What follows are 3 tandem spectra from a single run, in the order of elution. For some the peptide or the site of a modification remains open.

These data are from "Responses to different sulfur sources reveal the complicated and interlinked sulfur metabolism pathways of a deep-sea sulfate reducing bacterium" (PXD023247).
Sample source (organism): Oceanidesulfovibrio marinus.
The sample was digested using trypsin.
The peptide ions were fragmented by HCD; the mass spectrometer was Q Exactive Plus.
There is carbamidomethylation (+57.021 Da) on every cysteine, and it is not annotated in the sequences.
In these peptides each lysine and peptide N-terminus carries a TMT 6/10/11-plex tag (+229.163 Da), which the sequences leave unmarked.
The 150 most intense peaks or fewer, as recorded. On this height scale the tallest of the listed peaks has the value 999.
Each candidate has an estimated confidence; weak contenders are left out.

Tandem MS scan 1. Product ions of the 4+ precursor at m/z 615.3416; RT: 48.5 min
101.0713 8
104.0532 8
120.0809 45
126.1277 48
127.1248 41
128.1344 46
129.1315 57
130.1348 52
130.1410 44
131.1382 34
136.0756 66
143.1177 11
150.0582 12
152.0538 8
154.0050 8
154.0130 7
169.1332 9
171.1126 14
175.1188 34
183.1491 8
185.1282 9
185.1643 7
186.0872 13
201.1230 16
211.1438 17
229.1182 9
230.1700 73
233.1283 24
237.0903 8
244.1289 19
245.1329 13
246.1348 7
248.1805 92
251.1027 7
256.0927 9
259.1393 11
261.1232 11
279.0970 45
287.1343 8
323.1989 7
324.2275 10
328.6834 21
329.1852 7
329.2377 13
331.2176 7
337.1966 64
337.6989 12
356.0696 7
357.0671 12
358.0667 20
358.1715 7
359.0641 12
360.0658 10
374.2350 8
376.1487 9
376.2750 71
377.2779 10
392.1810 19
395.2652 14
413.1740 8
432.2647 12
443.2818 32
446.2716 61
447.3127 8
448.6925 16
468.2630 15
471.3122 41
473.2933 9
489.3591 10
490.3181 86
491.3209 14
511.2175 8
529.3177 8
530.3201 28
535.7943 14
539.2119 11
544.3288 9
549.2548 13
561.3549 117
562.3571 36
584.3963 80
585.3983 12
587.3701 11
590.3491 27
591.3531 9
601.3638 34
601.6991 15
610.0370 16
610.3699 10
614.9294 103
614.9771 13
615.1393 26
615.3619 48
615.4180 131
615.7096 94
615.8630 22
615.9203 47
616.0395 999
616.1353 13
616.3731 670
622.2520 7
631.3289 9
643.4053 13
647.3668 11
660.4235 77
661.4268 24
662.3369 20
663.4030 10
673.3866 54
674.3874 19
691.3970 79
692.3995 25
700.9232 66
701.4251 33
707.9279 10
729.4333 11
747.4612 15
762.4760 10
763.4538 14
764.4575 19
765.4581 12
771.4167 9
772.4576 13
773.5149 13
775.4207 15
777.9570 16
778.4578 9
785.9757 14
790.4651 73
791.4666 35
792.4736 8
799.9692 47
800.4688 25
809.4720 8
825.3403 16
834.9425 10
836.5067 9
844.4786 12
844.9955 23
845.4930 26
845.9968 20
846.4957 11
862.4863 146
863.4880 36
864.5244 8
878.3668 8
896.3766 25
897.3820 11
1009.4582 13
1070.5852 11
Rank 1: VNFTVPYN(+0.98)YTGQAIVANK
Probability: 75%
Could also be: VNFTVPYNYTGQ(+0.98)AIVANK, 15%
From protein: Amino acid ABC transporter substrate-binding protein (DQK91_17565, A0A6P1ZCS0)
Fragment ions (first sequence): 101.0713 -> immonium Q, 120.0809 -> immonium F, 126.1277 -> tag reporter, 127.1248 -> tag reporter, 128.1344 -> tag reporter, 129.1315 -> tag reporter, 130.1348 -> tag reporter, 130.1410 -> tag reporter, 131.1382 -> tag reporter, 136.0756 -> immonium Y, 230.1700 -> tag ion, 287.1343 -> internal TGQ, 329.2377 -> b1, 358.1715 -> internal TGQA, 376.1487 -> internal PYN(+0.98), 376.2750 -> y1, 377.2779 -> y1 iso1, 443.2818 -> b2, 473.2933 -> y2-NH3, 490.3181 -> y2, 491.3209 -> y2 iso1, 539.2119 -> internal PYN(+0.98)Y, 544.3288 -> y3-NH3, 561.3549 -> y3, 562.3571 -> y3 iso1, 590.3491 -> b3, 591.3531 -> b3 iso1, 647.3668 -> y10(2+), 660.4235 -> y4, 661.4268 -> y4 iso1, 663.4030 -> a4, 673.3866 -> b4-H2O, 674.3874 -> b4-H2O iso1, 691.3970 -> b4, 692.3995 -> b4 iso1, 772.4576 -> b5-H2O, 773.5149 -> y5, 790.4651 -> b5, 791.4666 -> b5 iso1, 792.4736 -> b5 iso2, 834.9425 -> y13(2+)

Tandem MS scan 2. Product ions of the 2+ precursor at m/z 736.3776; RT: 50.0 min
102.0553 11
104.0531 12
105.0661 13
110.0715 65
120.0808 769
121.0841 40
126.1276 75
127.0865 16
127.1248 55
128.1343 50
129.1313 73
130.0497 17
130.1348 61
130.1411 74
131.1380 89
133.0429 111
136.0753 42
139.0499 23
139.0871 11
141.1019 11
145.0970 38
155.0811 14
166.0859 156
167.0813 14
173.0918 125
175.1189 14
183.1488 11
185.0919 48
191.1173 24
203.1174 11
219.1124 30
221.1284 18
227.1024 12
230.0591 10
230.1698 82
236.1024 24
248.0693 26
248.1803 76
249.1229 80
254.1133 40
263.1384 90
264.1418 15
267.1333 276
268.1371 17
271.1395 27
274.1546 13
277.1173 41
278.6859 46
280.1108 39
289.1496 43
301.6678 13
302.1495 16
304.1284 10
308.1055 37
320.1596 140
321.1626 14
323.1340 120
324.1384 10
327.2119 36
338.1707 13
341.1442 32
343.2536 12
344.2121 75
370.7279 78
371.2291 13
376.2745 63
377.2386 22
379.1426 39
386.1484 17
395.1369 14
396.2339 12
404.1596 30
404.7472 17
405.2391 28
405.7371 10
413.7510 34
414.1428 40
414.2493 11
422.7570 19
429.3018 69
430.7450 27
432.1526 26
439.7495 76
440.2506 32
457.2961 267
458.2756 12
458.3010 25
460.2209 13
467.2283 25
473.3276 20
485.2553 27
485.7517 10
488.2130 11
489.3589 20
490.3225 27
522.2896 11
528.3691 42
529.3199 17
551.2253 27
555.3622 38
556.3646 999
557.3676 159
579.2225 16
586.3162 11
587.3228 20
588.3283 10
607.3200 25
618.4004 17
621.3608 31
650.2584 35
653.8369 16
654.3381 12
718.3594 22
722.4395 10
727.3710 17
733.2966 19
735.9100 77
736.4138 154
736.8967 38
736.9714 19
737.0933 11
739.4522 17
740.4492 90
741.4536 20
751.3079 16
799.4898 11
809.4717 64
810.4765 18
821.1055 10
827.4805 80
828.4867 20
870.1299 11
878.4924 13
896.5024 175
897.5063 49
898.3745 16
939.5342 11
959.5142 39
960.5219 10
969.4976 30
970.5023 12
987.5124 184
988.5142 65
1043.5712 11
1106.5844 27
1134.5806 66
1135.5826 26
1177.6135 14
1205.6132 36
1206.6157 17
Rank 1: NIVPSSCFATF
Probability: 99%
Could also be: -
Calculated mass: 1470.7380 Da
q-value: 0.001
Peptide ends: one end was not made by the enzyme
Fragment ions: 120.0808 -> immonium F, 121.0841 -> immonium F iso1, 126.1276 -> tag reporter, 127.1248 -> tag reporter, 128.1343 -> tag reporter, 129.1313 -> tag reporter, 130.1348 -> tag reporter, 130.1411 -> tag reporter, 131.1380 -> tag reporter, 133.0429 -> immonium C(cam), 145.0970 -> internal AT-CO, 155.0811 -> internal AT-H2O, 166.0859 -> y1, 167.0813 -> internal PS-H2O, 173.0918 -> internal AT, 185.0919 -> internal PS, 191.1173 -> internal FA-CO, 219.1124 -> internal FA, 230.0591 -> internal SC-H2O, 230.1698 -> tag ion, 248.0693 -> internal SC, 249.1229 -> y2-H2O, 267.1333 -> y2, 268.1371 -> y2 iso1, 280.1108 -> internal CF-CO, 308.1055 -> internal CF, 320.1596 -> y3-H2O, 321.1626 -> y3-H2O iso1, 338.1707 -> y3, 344.2121 -> b1, 379.1426 -> internal CFA, 395.1369 -> internal SCF, 429.3018 -> a2, 432.1526 -> internal PSSC, 457.2961 -> b2, 458.3010 -> b2 iso1, 467.2283 -> y4-H2O, 528.3691 -> a3, 556.3646 -> b3, 557.3676 -> b3 iso1, 579.2225 -> internal PSSCF, 650.2584 -> internal PSSCFA, 722.4395 -> b5-H2O, 727.3710 -> p-H2O(2+), 740.4492 -> b5, 741.4536 -> b5 iso1, 799.4898 -> a6, 809.4717 -> b6-H2O, 810.4765 -> b6-H2O iso1, 827.4805 -> b6, 828.4867 -> b6 iso1, 898.3745 -> y8-H2O, 959.5142 -> a7, 960.5219 -> a7 iso1, 969.4976 -> b7-H2O, 970.5023 -> b7-H2O iso1, 987.5124 -> b7, 988.5142 -> b7 iso1, 1106.5844 -> a8, 1134.5806 -> b8, 1135.5826 -> b8 iso1, 1177.6135 -> a9, 1205.6132 -> b9, 1206.6157 -> b9 iso1

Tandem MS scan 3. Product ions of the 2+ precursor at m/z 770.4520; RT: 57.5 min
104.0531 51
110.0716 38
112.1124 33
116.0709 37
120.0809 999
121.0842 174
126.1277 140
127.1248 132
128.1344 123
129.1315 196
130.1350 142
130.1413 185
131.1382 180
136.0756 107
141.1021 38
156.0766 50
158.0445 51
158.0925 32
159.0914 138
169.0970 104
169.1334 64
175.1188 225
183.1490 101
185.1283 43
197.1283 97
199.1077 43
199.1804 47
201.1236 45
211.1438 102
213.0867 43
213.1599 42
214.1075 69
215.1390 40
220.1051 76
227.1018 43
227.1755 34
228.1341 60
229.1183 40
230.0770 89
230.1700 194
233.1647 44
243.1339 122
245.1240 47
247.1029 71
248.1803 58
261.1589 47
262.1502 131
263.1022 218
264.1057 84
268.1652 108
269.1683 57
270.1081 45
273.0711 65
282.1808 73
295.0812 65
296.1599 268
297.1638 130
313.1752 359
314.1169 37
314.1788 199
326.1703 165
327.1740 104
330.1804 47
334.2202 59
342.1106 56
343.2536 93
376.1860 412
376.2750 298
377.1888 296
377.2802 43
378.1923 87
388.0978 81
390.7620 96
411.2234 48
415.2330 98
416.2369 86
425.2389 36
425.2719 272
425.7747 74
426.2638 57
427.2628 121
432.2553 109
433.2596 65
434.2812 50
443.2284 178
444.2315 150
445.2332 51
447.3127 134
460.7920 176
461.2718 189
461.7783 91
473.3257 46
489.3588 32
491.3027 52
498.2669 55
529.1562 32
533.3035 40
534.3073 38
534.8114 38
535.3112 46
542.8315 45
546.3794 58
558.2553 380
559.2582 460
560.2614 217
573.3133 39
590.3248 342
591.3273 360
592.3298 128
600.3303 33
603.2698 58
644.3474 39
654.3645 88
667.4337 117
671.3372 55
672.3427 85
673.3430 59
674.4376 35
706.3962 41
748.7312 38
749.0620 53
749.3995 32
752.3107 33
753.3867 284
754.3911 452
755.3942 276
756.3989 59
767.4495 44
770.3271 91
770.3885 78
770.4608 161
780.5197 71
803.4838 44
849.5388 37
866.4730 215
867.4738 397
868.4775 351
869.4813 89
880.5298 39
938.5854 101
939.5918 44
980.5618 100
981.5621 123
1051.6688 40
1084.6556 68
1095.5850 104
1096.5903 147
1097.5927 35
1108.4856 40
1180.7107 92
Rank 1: LPNILSALEINN
Probability: 65%
Could also be: -
Fragment ions: 126.1277 -> tag reporter, 127.1248 -> tag reporter, 128.1344 -> tag reporter, 129.1315 -> tag reporter, 130.1350 -> tag reporter, 130.1413 -> tag reporter, 131.1382 -> tag reporter, 230.0770 -> y2-NH3, 230.1700 -> tag ion, 247.1029 -> y2, 343.2536 -> b1, 667.4337 -> b4, 780.5197 -> b5, 849.5388 -> b6-H2O, 938.5854 -> b7, 939.5918 -> b7 iso1, 1051.6688 -> b8, 1180.7107 -> b9